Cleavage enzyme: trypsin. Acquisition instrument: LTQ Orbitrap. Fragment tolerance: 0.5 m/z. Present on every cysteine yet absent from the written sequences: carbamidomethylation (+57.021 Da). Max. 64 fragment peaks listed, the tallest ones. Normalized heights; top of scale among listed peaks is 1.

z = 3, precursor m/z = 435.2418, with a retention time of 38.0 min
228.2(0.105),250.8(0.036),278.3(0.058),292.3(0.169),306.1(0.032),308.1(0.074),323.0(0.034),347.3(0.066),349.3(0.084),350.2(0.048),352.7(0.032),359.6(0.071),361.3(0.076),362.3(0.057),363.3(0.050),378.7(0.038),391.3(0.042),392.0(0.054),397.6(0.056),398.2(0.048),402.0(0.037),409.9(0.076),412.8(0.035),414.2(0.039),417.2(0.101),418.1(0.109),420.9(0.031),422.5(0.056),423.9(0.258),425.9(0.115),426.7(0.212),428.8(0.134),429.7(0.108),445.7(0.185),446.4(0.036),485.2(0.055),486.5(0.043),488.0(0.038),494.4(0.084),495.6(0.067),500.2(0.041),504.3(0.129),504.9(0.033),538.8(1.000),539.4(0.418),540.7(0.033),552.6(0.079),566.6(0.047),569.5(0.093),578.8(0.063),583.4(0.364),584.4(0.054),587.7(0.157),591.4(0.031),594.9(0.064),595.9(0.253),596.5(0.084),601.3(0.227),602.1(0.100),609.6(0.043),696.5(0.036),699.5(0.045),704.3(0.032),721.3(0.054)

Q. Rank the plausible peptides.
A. LNWGHIPAHPR(+6.02), probability 99%

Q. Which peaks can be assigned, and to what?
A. {"228.2": "b2", "278.3": "y2", "292.3": "y5^2", "414.2": "b3", "417.2": "y7^2", "445.7": "y8^2 or b8^2", "538.8": "y9^2", "583.4": "y5", "584.4": "y5+i", "595.9": "y10^2", "696.5": "y6", "721.3": "b6"}